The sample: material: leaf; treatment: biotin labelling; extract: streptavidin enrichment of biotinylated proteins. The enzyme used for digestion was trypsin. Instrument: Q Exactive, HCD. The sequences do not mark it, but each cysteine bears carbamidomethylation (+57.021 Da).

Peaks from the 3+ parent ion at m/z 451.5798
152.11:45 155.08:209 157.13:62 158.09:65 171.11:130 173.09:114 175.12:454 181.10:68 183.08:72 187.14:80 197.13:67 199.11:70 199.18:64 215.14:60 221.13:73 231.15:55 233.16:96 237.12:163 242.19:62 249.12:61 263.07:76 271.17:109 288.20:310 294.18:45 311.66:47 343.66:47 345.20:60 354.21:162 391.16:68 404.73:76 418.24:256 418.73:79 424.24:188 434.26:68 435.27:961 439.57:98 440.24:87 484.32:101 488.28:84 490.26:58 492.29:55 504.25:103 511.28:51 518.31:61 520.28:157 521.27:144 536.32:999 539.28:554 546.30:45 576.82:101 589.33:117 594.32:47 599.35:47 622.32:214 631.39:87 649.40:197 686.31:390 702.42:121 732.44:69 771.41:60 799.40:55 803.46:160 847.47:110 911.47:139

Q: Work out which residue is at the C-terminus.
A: The residue is arginine (R).

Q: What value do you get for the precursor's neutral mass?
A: By the relation M = (m/z − 1.00728) × 3, M is 1351.718 Da.

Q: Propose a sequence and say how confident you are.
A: EALKDM[Oxidation]LTFIR
Probability: 99%

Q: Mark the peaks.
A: {"y1 +R": 175.12, "y2 +I": 288.20, "y3 +F": 435.27, "y4 +T": 536.32, "y5 +L": 649.40, "y7 +DM[Oxidation]": 911.47, "y8^2 +K": 520.28, "y9^2 +L": 576.82, "y1-NH3": 158.09, "y2-NH3": 271.17, "y3-NH3": 418.24, "y4-H2O": 518.31, "y5-H2O": 631.39, "y6-CH4SO": 732.44, "y7-CH4SO": 847.47, "y8-CH4SO^2": 488.28, "y8-H2O^2": 511.28, "b2-H2O": 183.08, "b5-H2O": 539.28, "b6-H2O": 686.31, "b6-H2O^2": 343.66, "b7-H2O": 799.40, "a2": 173.09, "internal LT-CO": 187.14, "internal LT-H2O": 197.13, "internal LT": 215.14, "internal TF-CO": 221.13, "internal LK": 242.19, "internal TF": 249.12, "internal DM[Oxidation]": 263.07, "internal KDM[Oxidation]": 391.16, "internal LKDM[Oxidation]": 504.25}